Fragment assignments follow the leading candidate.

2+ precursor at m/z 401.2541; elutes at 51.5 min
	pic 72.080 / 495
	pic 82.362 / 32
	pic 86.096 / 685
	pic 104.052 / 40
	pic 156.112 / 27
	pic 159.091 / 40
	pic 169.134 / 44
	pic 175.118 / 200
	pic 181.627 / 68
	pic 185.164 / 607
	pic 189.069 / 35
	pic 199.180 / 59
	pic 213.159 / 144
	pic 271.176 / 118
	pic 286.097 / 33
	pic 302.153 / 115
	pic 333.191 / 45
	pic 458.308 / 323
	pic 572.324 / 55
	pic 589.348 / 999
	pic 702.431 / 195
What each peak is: 72.080 = immonium V; 86.096 = immonium L/I; 104.052 = immonium M; 175.118 = y1; 185.164 = a2; 189.069 = MG internal; 213.159 = b2; 271.176 = y2-NH3; 302.153 = LMG internal; 458.308 = y4; 572.324 = y5-NH3; 589.348 = y5; 702.431 = y6
Proposed sequence: VLMGLLR - 0.95
Formula: C36H68N10O8S | Monoisotopic mass: 800.4942 Da | Precursor error: -0.7 ppm | Matched intensity: 92% | Measured neutral mass: 800.494 Da

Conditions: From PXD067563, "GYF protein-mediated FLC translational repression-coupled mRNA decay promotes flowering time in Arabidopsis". Derived from Arabidopsis thaliana. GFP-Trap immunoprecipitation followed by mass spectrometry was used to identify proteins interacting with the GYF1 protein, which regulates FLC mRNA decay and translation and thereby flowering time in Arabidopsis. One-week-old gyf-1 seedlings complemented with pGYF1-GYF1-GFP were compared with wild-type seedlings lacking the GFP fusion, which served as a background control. The sample: material: seedlings; time: 1 week old; genotype: wild type; treatment: GFP-Trap pull-down; extract: GFP-Trap immunoprecipitate, on-bead digest. Digestion was done with trypsin. Instrument = Orbitrap Eclipse; fragmentation = HCD.